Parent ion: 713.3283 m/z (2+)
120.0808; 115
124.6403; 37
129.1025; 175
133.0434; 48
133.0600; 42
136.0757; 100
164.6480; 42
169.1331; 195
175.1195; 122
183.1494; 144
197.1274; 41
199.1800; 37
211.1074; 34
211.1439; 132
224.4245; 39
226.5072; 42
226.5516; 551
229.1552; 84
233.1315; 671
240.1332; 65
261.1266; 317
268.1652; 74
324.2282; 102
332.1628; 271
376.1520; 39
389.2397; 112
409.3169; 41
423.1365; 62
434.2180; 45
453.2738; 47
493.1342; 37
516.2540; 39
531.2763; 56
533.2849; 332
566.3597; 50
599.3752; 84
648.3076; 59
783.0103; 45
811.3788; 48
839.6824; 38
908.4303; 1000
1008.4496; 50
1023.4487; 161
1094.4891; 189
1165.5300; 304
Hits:
  M[+15.9949]IAADPYDGGLMR (0.99)
Mods: oxidation on M1; Chemical formula: C60H96N16O20S2; Precursor mass error: -0.5 ppm; Matched intensity: 60%; Protein match: Sugar ABC transporter substrate-binding protein (CBS1_03595, A0ABX5QR18); Species: Fervidobacterium changbaicum; Observed mass: 1424.642 Da; Cleavage: one end was not made by the enzyme
Peak assignments: imm Y (136.0757); y1 (175.1195); b2-CH4SO (197.1274); a2 (233.1315); b2 (261.1266); b3-CH4SO (268.1652); b3 (332.1628); int(DPY) (376.1520); y5-NH3 (516.2540); y5 (533.2849); y6 (648.3076); y7 (811.3788); y8 (908.4303); y9 (1023.4487); y10 (1094.4891); y11 (1165.5300)

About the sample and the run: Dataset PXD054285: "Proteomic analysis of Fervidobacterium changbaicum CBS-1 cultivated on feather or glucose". Organism(s): Fervidobacterium changbaicum. The digesting enzyme was trypsin. The instrument was Orbitrap Exploris 480.